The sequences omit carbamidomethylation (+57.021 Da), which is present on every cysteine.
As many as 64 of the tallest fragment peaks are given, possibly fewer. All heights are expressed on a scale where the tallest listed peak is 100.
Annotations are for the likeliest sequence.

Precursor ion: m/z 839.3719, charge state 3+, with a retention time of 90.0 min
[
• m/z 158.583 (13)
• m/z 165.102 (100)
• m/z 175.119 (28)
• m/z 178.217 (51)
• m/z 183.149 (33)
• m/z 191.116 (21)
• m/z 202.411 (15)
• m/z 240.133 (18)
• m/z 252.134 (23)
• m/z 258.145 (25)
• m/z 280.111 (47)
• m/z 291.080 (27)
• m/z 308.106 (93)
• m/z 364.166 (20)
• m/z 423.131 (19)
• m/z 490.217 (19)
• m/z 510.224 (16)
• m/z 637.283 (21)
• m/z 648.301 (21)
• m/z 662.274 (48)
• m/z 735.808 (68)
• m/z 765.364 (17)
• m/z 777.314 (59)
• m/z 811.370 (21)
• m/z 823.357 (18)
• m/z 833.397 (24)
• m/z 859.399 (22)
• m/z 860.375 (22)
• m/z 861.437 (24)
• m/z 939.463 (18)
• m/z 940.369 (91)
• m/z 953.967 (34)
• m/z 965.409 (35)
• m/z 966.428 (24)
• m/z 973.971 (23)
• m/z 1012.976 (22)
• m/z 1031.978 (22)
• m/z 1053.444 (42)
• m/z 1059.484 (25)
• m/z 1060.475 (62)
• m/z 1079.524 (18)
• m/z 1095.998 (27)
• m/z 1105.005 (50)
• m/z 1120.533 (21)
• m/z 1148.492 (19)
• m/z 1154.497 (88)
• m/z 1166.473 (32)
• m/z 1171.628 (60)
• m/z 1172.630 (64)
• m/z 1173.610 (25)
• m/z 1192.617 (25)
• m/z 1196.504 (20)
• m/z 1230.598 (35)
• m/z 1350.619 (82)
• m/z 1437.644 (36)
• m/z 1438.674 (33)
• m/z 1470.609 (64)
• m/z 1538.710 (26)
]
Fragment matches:
a2 280.111
b2 308.106
internal-CFD 423.131
y5 662.274
y6 777.314
b7-H2O 823.357
y7 940.369
y17 2+ 973.971
y8 1053.444
y19-H2O 2+ 1095.998
y19 2+ 1105.005
b10-H2O 1148.492
y9 1154.497
b10 1166.473
y11 1350.619
y12 1437.644
y13 1538.710
Call: FCFDAISHTSPVTLYDCHSMK - very high
PTMs: only the fixed ones
Calculated mass: 2515.0970 Da
Intensity explained: 39%
Backbone bonds with an ion: 10 of 20
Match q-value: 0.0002
From protein: Polypeptide N-acetylgalactosaminyltransferase 10 (GALNT10, Q86SR1)
Location: 522-542
Protein's organism: Homo sapiens
Residues the ladder does not order: F1-C2, F3-D4, A5-H8, P11-V12, C17-K21

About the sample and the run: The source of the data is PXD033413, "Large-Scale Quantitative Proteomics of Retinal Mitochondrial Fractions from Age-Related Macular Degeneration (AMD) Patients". The sample originates from Homo sapiens. Recorded for this sample: material: retinal pigment epithelium, organelle-enriched fraction; clinical group: no AMD (Minnesota Grading System stage 1). The enzyme used for digestion was trypsin. Instrument for these spectra: Orbitrap Fusion Lumos.